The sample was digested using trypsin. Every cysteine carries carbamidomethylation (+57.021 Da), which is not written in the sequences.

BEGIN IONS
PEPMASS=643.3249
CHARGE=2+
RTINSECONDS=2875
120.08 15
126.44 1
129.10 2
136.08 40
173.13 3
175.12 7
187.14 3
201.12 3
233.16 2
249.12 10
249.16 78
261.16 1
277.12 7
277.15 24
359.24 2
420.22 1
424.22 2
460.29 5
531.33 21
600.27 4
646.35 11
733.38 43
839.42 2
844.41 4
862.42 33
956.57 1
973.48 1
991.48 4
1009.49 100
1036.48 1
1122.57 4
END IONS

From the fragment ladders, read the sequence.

The 2+ precursor at m/z 643.3249 corresponds to a neutral mass of 1284.635 Da.

y series, read from the C-terminus, starting from water plus a proton (19.018):
y1 175.12: +156.10 = R
y3 359.24: +184.12 = a gap, perhaps A + L/I
y4 460.29: +101.05 = T
y5 531.33: +71.04 = A
y6 646.35: +115.02 = D
y7 733.38: +87.03 = S
y8 862.42: +129.04 = E
y9 1009.49: +147.07 = F
y10 1122.57: +113.08 = L/I
What remains between the final y ion and the whole peptide (MH+)? 163.07 = Y

From the N-terminus, the b series, with one proton (1.007) as its origin:
b2 277.15: +276.14 = a gap, perhaps L/I + Y
b3 424.22: +147.07 = F

So far the sequence reads YLFESDAT[184.12 Da]R, with masses in place of the unread parts. Leu and Ile weigh the same, so both are written L.

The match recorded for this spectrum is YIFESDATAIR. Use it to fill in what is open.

184.12 Da is AI, whose residues add up to 184.121.
Its calculated mass is 1284.635 Da, and the precursor gives 1284.635.

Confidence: 0.99
Ions assigned: {"1009.49": "y9", "249.16": "a2", "733.38": "y7", "136.08": "imm. Y", "862.42": "y8", "277.15": "b2", "531.33": "y5", "120.08": "imm. F", "646.35": "y6", "249.12": "FE-CO internal", "277.12": "FE internal", "175.12": "y1", "460.29": "y4", "1122.57": "y10", "844.41": "y8-H2O", "991.48": "y9-H2O", "359.24": "y3", "424.22": "b3", "233.16": "IF-CO internal", "261.16": "IF internal"}